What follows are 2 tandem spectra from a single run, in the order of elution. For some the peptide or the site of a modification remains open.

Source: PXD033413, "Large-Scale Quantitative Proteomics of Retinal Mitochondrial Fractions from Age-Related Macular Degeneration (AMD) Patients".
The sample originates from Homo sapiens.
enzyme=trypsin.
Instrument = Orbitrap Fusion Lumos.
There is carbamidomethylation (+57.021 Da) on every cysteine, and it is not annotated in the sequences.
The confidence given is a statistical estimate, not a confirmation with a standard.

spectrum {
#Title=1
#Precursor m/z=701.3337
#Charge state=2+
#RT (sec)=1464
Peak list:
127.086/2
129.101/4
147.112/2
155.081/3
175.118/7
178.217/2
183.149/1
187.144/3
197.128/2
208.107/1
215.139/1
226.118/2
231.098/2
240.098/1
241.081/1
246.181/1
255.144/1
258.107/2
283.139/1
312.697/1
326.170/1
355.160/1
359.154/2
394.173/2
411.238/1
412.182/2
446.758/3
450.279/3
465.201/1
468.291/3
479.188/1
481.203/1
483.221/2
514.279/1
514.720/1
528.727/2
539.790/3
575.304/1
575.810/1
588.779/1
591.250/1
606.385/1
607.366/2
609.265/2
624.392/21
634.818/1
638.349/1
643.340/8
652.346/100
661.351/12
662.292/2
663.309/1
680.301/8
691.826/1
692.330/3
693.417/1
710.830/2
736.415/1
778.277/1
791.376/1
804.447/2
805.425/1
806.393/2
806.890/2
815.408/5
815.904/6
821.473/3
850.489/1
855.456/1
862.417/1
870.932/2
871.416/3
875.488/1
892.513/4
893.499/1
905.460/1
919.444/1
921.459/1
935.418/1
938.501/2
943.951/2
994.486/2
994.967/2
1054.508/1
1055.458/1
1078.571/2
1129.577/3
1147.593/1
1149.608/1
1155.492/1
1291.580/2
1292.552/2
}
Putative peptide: not identified
Observed mass: 1400.653 Da

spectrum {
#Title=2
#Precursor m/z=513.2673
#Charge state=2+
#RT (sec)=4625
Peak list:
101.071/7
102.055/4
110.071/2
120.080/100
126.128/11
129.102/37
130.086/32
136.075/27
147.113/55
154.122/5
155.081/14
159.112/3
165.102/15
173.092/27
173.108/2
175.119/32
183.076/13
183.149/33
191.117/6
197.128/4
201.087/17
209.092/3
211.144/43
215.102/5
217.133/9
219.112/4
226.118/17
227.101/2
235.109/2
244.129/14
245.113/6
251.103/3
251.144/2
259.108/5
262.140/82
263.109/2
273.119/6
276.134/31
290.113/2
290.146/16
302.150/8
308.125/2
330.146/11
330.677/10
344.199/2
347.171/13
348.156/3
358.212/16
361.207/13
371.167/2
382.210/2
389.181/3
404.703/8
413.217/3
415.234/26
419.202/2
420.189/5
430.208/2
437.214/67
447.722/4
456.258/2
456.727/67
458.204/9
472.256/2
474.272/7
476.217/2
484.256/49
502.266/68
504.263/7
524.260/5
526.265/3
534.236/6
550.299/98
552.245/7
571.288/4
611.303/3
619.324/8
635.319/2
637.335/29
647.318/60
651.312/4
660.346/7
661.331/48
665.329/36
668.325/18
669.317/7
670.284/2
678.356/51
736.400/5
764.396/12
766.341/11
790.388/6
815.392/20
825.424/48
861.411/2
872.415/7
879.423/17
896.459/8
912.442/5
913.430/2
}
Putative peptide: no reliable match
Observed mass: 1024.520 Da
Some peaks fit a peptide that may have been co-isolated: EAFQLFDR [z=2] - y1 = 175.119 | b2 = 201.087 | y2 = 290.146 | b3 = 348.156 | y3 = 437.214 | b4 = 476.217 | y4 = 550.299 | y5 = 678.356 | y6 = 825.424 | y7 = 896.459